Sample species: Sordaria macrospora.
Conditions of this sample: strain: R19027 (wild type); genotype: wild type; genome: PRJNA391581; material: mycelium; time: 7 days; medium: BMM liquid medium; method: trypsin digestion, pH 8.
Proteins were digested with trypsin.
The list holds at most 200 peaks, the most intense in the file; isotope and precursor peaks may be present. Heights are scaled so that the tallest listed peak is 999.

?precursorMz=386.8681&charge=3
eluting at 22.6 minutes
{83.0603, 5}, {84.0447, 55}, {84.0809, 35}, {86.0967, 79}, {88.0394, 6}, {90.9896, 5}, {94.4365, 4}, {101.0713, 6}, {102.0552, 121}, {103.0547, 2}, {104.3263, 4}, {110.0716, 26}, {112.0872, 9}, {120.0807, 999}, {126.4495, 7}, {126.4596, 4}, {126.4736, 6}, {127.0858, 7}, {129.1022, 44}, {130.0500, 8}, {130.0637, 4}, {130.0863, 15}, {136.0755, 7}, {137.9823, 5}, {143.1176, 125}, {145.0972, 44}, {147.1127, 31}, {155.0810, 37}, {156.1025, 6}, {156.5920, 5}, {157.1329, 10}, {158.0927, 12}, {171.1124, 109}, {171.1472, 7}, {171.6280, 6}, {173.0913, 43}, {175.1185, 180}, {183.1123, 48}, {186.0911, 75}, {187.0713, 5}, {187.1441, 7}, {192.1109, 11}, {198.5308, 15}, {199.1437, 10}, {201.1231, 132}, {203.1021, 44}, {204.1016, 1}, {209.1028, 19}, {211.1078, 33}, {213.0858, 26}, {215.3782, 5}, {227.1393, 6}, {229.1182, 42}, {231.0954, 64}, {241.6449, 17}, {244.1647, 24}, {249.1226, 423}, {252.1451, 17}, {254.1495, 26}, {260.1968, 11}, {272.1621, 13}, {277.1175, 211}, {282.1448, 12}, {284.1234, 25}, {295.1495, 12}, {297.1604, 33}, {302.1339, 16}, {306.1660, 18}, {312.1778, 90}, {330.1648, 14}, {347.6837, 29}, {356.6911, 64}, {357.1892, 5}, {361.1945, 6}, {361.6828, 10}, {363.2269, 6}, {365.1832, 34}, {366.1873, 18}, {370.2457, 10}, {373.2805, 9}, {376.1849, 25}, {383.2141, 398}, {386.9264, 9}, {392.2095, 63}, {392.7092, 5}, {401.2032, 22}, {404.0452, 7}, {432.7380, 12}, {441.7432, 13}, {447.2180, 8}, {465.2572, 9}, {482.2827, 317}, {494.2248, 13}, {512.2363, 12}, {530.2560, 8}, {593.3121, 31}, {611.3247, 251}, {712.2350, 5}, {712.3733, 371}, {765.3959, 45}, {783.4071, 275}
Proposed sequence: FEVATEVAHR (0.99)
Mods: none | Precursor mass error: -0.4 ppm | Share of listed intensity explained: 88% | Backbone bonds with an ion: 8 of 9 | Taxon: Sordaria macrospora | Measured neutral mass: 1157.582 Da | Termini: one end was not made by the enzyme | Order not fixed by the main ion series: F1-E2
Peak annotations: {"120.0807": "imm F", "249.1226": "a2", "383.2141": "y3", "712.3733": "y6", "482.2827": "y4", "783.4071": "y7", "611.3247": "y5", "277.1175": "b2", "175.1185": "y1", "201.1231": "EV-CO internal", "143.1176": "VA-CO internal", "102.0552": "imm E", "171.1124": "VA internal", "312.1778": "y2", "231.0954": "TE internal", "356.6911": "y6++", "392.2095": "y7++", "84.0447": "imm E-H2O", "765.3959": "y7-H2O", "145.0972": "AT-CO internal", "203.1021": "TE-CO internal", "173.0913": "AT internal", "229.1182": "EV internal", "155.0810": "AT-H2O internal", "297.1604": "y5-H2O++", "211.1078": "EV-H2O internal", "593.3121": "y5-H2O", "347.6837": "y6-H2O++", "110.0716": "imm H", "254.1495": "VAT-H2O internal", "213.0858": "TE-H2O internal", "284.1234": "ATE-H2O internal", "376.1849": "b3", "401.2032": "EVAT internal", "209.1028": "AH internal", "306.1660": "y5++", "241.6449": "y4++", "302.1339": "ATE internal", "330.1648": "TEV internal", "441.7432": "y8++", "272.1621": "VAT internal", "432.7380": "y8-H2O++", "295.1495": "y2-NH3", "158.0927": "y1-NH3", "192.1109": "y3++", "465.2572": "y4-NH3", "112.0872": "imm R-NH3", "530.2560": "b5-H2O", "156.5920": "y2++", "392.7092": "y7++ isotope", "357.1892": "y6++ isotope"}